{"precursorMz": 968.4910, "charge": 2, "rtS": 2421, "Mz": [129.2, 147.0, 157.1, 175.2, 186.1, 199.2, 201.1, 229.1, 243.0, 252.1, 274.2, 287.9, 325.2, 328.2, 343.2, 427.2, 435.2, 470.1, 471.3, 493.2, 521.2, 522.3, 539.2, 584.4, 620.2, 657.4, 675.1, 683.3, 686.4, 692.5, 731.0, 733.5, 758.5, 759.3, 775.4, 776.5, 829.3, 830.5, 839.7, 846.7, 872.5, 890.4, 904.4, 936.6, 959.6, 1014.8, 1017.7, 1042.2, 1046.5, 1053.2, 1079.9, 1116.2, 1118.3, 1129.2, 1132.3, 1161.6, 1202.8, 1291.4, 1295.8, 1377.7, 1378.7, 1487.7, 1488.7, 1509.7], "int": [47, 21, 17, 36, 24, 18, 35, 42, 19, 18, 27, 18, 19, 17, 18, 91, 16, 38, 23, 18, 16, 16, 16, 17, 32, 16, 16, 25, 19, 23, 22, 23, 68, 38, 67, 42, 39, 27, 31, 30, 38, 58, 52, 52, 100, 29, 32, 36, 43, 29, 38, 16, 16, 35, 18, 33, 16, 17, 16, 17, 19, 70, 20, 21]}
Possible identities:
* RNIYIDDSSGLTPTEVR (probable)
Modifications: none
Chemical formula: C82H134N24O30
Calculated mass: 1934.9698 Da
Share of listed intensity explained: 26%
Bond coverage: 5 of 16
Precursor neutral mass: 1934.967 Da
Residues whose order the peaks leave open: R1-D6, G10-E15
Identified fragments:
- a1, 129.2
- y1-18, 157.1
- y1, 175.2
- a2, 243.0
- y2, 274.2
- y13-18(2+), 686.4
- b6-17 or b14-18(2+), 758.5
- b6, 775.4
- b6 M+1, 776.5
- y8, 872.5
- b7, 890.4
- y10, 1046.5
- y11, 1161.6

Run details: Protein cleavage by trypsin. Fragmentation by HCD; spectra measured on Orbitrap Fusion. Fragment masses are of low resolution, good to about 0.5 m/z.